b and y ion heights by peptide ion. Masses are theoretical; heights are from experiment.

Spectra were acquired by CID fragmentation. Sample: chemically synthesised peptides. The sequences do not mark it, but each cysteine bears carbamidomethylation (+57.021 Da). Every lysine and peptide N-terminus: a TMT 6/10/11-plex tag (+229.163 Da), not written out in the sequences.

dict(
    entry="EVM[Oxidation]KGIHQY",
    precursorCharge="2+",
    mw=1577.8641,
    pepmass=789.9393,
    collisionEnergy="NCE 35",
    peaks=[(699.40, 100, "b8^2"), (635.37, 71, "b7^2"), (1132.68, 22, "b6"), (447.20, 19, "y3"), (359.21, 12, "b1"), (566.84, 8, "b6^2"), (458.28, 7, "b2"), (617.30, 7, "y5"), (974.56, 7, "y6"), (1220.67, 6, "y8"), (962.57, 5, "b4"), (510.30, 4, "b5^2"), (605.32, 4, "b3"), (1121.60, 4, "y7"), (1269.74, 4, "b7"), (310.14, 3, "y2"), (610.84, 3, "y8^2"), (1019.60, 3, "b5"), (560.28, 2, "y4"), (481.79, 1, "b4^2")]
)

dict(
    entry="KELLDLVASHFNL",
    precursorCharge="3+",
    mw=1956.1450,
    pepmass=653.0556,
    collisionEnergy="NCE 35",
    peaks=[(714.45, 100, "b9^2"), (635.41, 52, "b7^2"), (529.34, 43, "b5^2"), (530.27, 39, "y4"), (670.93, 39, "b8^2"), (585.88, 26, "b6^2"), (782.98, 26, "b10^2"), (900.49, 13, "y8"), (358.74, 9, "b2^2"), (415.28, 9, "b3^2"), (471.82, 9, "b4^2"), (856.51, 9, "b11^2"), (617.30, 4, "y5")]
)

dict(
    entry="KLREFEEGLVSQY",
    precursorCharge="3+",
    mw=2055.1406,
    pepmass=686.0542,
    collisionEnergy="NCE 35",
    peaks=[(830.50, 100, "b10^2"), (780.96, 48, "b9^2"), (874.01, 31, "b11^2"), (938.04, 24, "b12^2"), (631.39, 6, "b6^2"), (695.91, 6, "b7^2"), (724.42, 6, "b8^2"), (397.17, 4, "y3"), (587.43, 3, "b1"), (566.87, 2, "b5^2"), (924.43, 2, "y8"), (310.14, 1, "y2"), (493.33, 1, "b4^2"), (496.24, 1, "y4"), (666.35, 1, "y6")]
)

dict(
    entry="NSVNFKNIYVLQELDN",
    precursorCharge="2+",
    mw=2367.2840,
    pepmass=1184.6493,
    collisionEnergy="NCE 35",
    peaks=[(1118.62, 100, "b15^2"), (1004.57, 48, "b13^2"), (819.47, 34, "b10^2"), (1061.11, 31, "b14^2"), (940.05, 29, "b12^2"), (769.94, 24, "b9^2"), (876.02, 22, "b11^2"), (1637.94, 11, "b10"), (1375.81, 9, "b8"), (688.41, 7, "b8^2"), (1148.68, 7, "b6"), (1538.87, 7, "b9"), (1751.03, 6, "b11"), (1262.73, 4, "b7"), (618.27, 3, "y5"), (791.42, 3, "b5"), (1106.57, 3, "y9"), (530.31, 2, "b3"), (644.36, 2, "b4"), (731.36, 2, "y6"), (969.53, 2, "y14^2"), (993.49, 2, "y8"), (431.25, 1, "b2")]
)

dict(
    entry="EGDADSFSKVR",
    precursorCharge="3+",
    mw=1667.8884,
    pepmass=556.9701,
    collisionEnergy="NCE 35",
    peaks=[(476.79, 100, "y6^2"), (717.33, 35, "b5"), (531.26, 16, "b3"), (569.82, 14, "y8^2"), (718.48, 12, "y4"), (747.90, 10, "b10^2"), (698.36, 5, "b9^2"), (655.85, 3, "y10^2"), (175.12, 2, "y1"), (359.21, 2, "b1"), (602.30, 2, "b4"), (804.36, 2, "b6"), (433.28, 1, "y5^2")]
)

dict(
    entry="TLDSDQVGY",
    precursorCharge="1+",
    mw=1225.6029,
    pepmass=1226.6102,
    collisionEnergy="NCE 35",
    peaks=[(761.39, 100, "b5"), (988.51, 87, "b7"), (889.45, 82, "b6"), (559.33, 50, "b3"), (1045.54, 35, "b8"), (646.36, 7, "b4"), (444.30, 5, "b2")]
)